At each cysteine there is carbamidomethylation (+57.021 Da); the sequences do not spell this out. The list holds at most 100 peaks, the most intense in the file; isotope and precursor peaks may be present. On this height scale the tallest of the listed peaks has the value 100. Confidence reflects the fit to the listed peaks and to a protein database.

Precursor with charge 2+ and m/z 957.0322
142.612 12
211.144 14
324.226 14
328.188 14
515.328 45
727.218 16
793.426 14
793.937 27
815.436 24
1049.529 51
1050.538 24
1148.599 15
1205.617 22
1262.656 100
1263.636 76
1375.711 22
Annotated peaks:
515.328: y5
815.436: y9
1049.529: y11 +YA
1148.599: y12 +V
1205.617: y13 +G
1262.656: y14 +G
1375.711: y15 +L
793.426: y17++ +PL
328.188: b3 +LVD
211.144: int. PL
324.226: int. PLL
1050.538: y11 M+1
Best hit: LVDPLLGGVYAGGADGLGLR - high, 90%
Modifications: none
Precursor mass error: +4.2 ppm
Share of listed intensity explained: 73%
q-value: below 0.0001
From protein: Coproporphyrinogen III oxidase (RAM_13440, A0A9R0NV18)
Neutral mass: 1912.050 Da
Order not fixed by the main ion series: L1-D3, P4-L5, Y10-A11, G12-D15, G16-R20

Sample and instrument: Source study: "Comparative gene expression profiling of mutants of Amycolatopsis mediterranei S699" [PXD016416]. Species of origin: Amycolatopsis mediterranei S699. Sample details: material: cells. The proteins were cleaved with trypsin. The mass spectrometer was Q Exactive.